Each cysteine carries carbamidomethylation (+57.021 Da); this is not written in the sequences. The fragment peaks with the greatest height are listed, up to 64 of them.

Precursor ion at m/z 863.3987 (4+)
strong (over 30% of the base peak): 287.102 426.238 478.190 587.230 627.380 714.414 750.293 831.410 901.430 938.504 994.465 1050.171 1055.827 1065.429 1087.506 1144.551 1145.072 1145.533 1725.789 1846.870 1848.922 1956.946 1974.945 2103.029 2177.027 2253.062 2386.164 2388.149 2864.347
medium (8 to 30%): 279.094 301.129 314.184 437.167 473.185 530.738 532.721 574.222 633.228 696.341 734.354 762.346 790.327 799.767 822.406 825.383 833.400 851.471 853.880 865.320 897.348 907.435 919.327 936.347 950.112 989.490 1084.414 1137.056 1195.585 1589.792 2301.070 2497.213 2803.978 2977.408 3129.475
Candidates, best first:
  (+26)-MEWNYDAQVNAQQWADKCTFSHSPIELR	good, 85%
  another sequence or form	speculative, 15%
Modified residues: an acetaldehyde adduct on the N-terminus; Monoisotopic mass: 3449.5557 Da; Share of listed intensity explained: 52%; Bonds covered: 16 of 27; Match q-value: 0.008; Protein's organism: Mus musculus; Neutral mass: 3449.566 Da; Residues whose order the peaks leave open: M1-E2, Q8-V9, W14-A15, D16-F20, P24-R28
Identified fragments:
- y(5), 627.38
- y(6), 714.41
- y(7), 851.47
- y(7)++, 426.24
- y(8), 938.50
- y(13), 1589.79
- y(15), 1846.87
- y(16), 1974.95
- y(17), 2103.03
- y(18)++, 1087.51
- y(19)++, 1144.55
- y(24), 2864.35
- b(2), 287.10
- b(3), 473.19
- b(4), 587.23
- b(5), 750.29
- b(6), 865.32
- b(7), 936.35
- y(14)-NH3++, 822.41
- y(16)-H2O, 1956.95
- y(21)-H2O, 2497.21
- b(7)-NH3, 919.33
- parent++, 1725.79
- internal-WN, 301.13
- internal-YDAQ, 478.19

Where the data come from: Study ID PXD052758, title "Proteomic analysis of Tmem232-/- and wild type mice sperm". The sample under study is from Mus musculus. Sample conditions: material: sperm from caudal epididymis; time: 8 weeks old; multiplexed genotypes: Tmem232 knockout and wild type. The digesting enzyme was trypsin. The mass spectrometer used for acquisition was timsTOF Pro. Fragment m/z values are singly charged equivalents where a charge could be assigned, and as recorded otherwise.